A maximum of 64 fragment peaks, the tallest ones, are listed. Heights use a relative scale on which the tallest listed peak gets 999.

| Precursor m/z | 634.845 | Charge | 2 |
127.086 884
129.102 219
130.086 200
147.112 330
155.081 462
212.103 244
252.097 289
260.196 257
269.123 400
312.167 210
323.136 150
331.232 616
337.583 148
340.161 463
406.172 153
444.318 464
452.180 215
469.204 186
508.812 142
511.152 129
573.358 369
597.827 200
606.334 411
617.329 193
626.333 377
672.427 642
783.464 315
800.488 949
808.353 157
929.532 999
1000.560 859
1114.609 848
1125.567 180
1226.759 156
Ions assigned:
ion	m/z
a2	127.086
y1-18	129.102
y1-17	130.086
y1	147.112
b2	155.081
internal PN	212.103
b3-17	252.097
y2	260.196
b3	269.123
a4	312.167
b4-17	323.136
y3	331.232
b4	340.161
y4	444.318
b5-17	452.180
b5	469.204
y5	573.358
y11-17^2	597.827
y11^2	606.334
p-17^2	626.333
y6	672.427
y7-17	783.464
y7	800.488
b8-17	808.353
y8	929.532
y9	1000.560
y10	1114.609
ID: GPNAEQVEIALK
Confidence: 99%
Other contenders: none
Chemical formula: C55H93N15O19 | From protein: Transketolase (CPZ25_010845, A0A4P9C8J2) | Position in protein: 254-265 | Taxon: Eubacterium maltosivorans | Order not fixed by the main ion series: none

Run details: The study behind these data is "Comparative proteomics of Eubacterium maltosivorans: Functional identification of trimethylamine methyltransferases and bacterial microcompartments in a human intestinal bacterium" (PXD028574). Taxonomy: Eubacterium maltosivorans. Recorded for this sample: material: cells; medium: basal medium with 2.5 g/L peptone and 2.5 g/L yeast extract; treatment: choline; dose: 20 mM; time: late exponential phase. Proteins were digested with trypsin. Fragmentation by HCD; spectra measured on Orbitrap Exploris 480.